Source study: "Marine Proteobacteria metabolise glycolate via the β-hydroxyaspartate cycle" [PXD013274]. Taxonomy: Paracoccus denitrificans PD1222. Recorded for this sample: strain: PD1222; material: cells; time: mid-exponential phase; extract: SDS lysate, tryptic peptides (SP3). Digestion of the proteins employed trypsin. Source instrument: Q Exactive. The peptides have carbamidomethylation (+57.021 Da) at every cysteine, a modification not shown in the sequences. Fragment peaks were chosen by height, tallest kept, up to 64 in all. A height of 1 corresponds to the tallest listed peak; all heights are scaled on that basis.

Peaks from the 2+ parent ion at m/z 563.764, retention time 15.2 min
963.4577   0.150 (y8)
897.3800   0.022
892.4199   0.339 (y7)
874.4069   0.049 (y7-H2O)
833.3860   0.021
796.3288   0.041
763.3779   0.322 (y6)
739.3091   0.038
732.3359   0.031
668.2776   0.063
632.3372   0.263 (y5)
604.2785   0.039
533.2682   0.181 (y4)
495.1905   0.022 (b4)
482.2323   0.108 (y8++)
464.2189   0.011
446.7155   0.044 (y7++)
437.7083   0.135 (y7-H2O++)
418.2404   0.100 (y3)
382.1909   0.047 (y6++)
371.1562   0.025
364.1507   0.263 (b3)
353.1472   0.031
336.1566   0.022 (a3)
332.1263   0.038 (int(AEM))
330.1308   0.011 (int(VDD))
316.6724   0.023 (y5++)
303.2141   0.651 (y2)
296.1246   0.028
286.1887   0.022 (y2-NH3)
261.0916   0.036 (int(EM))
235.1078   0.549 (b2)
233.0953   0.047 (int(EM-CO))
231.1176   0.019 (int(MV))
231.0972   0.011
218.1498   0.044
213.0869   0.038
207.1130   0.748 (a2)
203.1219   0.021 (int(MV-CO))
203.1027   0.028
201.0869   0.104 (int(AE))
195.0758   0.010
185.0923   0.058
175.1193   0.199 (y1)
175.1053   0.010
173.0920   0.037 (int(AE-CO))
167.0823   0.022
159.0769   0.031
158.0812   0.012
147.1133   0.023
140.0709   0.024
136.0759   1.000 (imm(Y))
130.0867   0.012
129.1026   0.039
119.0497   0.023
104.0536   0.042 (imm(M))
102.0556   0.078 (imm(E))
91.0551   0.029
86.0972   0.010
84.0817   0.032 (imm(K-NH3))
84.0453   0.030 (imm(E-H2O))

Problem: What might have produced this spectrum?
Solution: YAEMVDDKR
Estimated probability: 0.99
Probably co-isolated: ETTGAGM(+15.99)MDAK, 2+, precursor 564.24. Ions: 147.1133 y1; 218.1498 y2; 231.0972 b2; 464.2189 y4; 668.2776 y6; 739.3091 y7; 796.3288 y8; 897.3800 y9